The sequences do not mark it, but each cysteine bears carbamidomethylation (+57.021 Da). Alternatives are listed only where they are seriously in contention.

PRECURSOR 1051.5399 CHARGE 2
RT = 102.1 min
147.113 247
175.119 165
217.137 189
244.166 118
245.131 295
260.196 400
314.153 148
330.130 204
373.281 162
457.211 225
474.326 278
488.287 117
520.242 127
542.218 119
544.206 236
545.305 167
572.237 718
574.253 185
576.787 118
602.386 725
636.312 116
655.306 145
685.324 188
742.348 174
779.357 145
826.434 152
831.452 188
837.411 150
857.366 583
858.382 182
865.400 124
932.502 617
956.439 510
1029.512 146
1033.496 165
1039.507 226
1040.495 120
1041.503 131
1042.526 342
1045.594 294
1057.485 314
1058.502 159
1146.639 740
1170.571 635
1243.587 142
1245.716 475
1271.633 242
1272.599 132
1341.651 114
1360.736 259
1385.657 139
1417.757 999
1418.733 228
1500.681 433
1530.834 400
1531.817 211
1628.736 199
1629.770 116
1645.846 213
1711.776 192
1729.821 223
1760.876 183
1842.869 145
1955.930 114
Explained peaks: y1 147.113, y2 260.196, y3 373.281, b4 457.211, y4 474.326, b5 572.237, y6 602.386, b6 685.324, b7 742.348, y8 831.452, b8 857.366, y9 932.502, b9 956.439, precursor-H2O++ 1042.526, y10 1045.594, b10 1057.485, y11 1146.639, b11 1170.571, y12 1245.716, b12 1271.633, y13 1360.736, b13 1385.657, y14 1417.757, b14 1500.681, y15 1530.834, b16 1628.736, y16 1645.846, b17-H2O 1711.776, b17 1729.821, b18 1842.869, b19 1955.930
Proposed sequence: M(ox)LVD(-h2o)DIGDVTITNDGATILK
Posterior probability: 0.65
Other candidates: M(ox)LVDD(-h2o)IGDVTITNDGATILK - 0.05; something else - 0.30

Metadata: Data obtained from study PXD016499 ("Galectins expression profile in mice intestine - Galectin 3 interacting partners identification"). Sample: Mus musculus. The study asks whether glycolipid- and galectin-driven (GL-Lect) endocytosis operates in mouse intestinal enterocytes. Galectins in jejunum enterocyte lysates were enriched with lactose beads and identified by MS. His-tagged galectin-3 bound to jejunum (versus PBS alone) was pulled down with Ni-NTA to identify its binding partners. Experimental condition: strain: C57BL/6; material: jejunum enterocytes. The peptides come from proteins digested with trypsin. The technique used to fragment the peptides was HCD.